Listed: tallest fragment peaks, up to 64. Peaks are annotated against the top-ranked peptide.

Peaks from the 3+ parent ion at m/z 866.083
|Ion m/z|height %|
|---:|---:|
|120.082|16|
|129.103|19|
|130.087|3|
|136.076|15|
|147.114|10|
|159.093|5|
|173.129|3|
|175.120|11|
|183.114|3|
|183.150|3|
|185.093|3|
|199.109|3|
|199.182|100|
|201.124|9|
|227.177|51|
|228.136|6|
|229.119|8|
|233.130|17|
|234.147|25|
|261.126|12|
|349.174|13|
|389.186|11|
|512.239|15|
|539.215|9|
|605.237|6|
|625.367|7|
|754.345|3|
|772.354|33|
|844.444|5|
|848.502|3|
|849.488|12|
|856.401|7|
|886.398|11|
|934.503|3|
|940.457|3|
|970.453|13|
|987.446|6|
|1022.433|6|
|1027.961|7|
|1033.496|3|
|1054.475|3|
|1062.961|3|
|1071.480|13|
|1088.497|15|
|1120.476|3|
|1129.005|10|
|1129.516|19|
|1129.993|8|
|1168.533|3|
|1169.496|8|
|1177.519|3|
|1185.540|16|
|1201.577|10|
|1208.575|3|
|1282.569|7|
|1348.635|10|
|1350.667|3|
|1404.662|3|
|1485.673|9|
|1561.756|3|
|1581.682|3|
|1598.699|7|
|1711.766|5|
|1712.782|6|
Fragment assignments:
147.11 → y1
234.15 → y2
349.17 → y3
512.24 → y4
772.35 → y6
886.40 → y7
987.45 → y8
1088.50 → y9
1201.58 → y10
1348.64 → y11
856.40 → y14²⁺
970.45 → y16²⁺
1027.96 → y17²⁺
1071.48 → y18²⁺
1129.01 → y19²⁺
1185.54 → y20²⁺
227.18 → b2
129.10 → y1-H2O
130.09 → y1-NH3
754.35 → y6-H2O
1062.96 → y18-NH3²⁺
1120.48 → y19-NH3²⁺
199.18 → a2
201.12 → internal ID-CO
229.12 → internal ID
233.13 → internal PY-CO
261.13 → internal PY
539.22 → internal PYYD
120.08 → immonium F
136.08 → immonium Y
1129.52 → y19²⁺+i
Suggested sequence: IIIDSN[Deamidated]NNPEHFLTTNPYYDSK
ID confidence: 85%
Close rivals: IIIDSNN[Deamidated]NPEHFLTTNPYYDSK [10%]; IIIDSNNN[Deamidated]PEHFLTTNPYYDSK [5%]
PTMs: deamidation on N6
Monoisotopic mass: 2595.2129 Da
Explained intensity: 75%
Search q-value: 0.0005

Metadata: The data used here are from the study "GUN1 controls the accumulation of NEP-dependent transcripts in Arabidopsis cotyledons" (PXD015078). The analysed material came from Arabidopsis thaliana. Experimental condition: strain: Col-0; genotype: wild type; material: seedlings (cotyledons); treatment: lincomycin; time: 6 days after sowing; extract: soluble protein fraction. The proteins had been digested by trypsin. The mass spectrometer was Q Exactive.